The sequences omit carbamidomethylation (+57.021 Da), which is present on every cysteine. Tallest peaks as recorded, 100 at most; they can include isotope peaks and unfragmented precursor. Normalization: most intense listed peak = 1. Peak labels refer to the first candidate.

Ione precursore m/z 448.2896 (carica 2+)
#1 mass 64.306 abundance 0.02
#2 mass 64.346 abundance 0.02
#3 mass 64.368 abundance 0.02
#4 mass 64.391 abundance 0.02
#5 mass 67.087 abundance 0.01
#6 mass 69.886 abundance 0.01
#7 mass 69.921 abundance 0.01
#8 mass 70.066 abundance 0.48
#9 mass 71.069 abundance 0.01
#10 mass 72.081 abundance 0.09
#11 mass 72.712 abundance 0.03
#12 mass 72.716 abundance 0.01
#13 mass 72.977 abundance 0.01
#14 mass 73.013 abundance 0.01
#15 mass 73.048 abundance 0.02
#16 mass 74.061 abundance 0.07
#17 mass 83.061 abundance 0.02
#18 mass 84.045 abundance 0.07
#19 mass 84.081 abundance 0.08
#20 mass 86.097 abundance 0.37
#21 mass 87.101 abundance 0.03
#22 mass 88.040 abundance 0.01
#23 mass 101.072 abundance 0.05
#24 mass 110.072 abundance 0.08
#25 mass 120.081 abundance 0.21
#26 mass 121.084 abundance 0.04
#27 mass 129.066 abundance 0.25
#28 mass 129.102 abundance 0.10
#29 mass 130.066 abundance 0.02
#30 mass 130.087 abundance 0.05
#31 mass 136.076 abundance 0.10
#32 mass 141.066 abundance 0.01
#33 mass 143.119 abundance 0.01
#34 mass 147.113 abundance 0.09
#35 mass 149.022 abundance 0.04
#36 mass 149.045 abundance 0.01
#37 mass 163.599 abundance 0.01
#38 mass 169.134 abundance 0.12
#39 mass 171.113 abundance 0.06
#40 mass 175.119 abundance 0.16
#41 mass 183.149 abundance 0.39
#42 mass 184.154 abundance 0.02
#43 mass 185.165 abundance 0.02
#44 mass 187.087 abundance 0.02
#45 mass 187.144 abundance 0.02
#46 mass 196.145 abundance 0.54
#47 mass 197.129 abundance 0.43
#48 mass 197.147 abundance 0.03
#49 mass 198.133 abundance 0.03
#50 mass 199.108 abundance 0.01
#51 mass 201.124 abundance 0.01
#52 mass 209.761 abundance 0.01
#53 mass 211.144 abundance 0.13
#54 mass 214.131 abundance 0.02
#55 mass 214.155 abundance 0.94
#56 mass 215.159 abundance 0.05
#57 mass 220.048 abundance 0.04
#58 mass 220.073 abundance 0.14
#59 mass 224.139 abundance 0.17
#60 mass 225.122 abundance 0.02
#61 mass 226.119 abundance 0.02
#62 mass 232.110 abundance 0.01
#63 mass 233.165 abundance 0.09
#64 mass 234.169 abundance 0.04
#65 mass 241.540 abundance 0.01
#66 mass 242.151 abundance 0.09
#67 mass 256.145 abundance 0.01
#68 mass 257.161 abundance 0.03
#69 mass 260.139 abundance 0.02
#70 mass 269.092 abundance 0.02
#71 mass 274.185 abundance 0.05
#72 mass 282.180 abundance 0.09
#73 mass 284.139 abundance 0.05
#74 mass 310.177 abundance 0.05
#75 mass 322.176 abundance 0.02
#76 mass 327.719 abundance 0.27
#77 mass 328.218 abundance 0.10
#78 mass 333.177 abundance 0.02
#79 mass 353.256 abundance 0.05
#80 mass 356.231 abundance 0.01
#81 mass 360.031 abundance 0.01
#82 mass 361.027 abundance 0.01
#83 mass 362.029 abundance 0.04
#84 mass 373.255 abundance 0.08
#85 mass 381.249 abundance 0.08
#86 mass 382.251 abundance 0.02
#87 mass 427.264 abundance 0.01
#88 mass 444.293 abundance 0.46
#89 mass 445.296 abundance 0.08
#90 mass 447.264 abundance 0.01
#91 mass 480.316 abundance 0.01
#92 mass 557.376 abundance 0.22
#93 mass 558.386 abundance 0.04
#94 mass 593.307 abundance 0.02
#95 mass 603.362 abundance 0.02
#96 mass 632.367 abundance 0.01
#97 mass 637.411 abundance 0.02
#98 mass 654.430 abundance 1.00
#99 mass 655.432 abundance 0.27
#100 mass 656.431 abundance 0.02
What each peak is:
175.119,y1+ +R
274.185,y2+ +V
373.255,y3+ +V
444.293,y4+ +A
557.376,y5+ +I
654.430,y6+ +P
327.719,y6++
242.151,b2+ +QI
257.161,y2-NH3+
356.231,y3-NH3+
427.264,y4-NH3+
637.411,y6-NH3+
224.139,b2-H2O+
225.122,b2-NH3+
322.176,b3-NH3+
101.072,a1+
214.155,a2+
143.119,internal AV-CO
171.113,internal AV
183.149,internal IP-CO
211.144,internal IP
282.180,internal PIA
381.249,internal PIAV
480.316,internal PIAVV
70.066,immonium P
72.081,immonium V
84.045,immonium Q-NH3
86.097,immonium L/I
71.069,immonium P isotope
87.101,immonium L/I isotope
184.154,internal IP-CO isotope
215.159,a2+ isotope
328.218,y6++ isotope
382.251,internal PIAV isotope
445.296,y4+ isotope
655.432,y6+ isotope
656.431,y6+ 2nd isotope
Candidate: QIPIAVVR
Match confidence: 0.99
Lower-ranked matches: none close
PTMs: none
Chemical formula: C41H74N12O10
Calculated monoisotopic mass: 894.5651 Da
Error: -0.5 ppm
Intensity explained: 64%
Protein: Luciferin 4-monooxygenase (pdgy, Q9VXZ8)
Taxon: Drosophila melanogaster
Measured neutral mass: 894.565 Da
Residues whose order the peaks leave open: Q1-I2

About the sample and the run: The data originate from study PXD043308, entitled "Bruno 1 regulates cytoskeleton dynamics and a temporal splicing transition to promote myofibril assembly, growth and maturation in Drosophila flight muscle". This one is from Drosophila melanogaster. Conditions of this sample: material: flight muscle. Enzyme used for proteolysis: trypsin. The peptide ions were fragmented by HCD; the mass spectrometer was Q Exactive HF.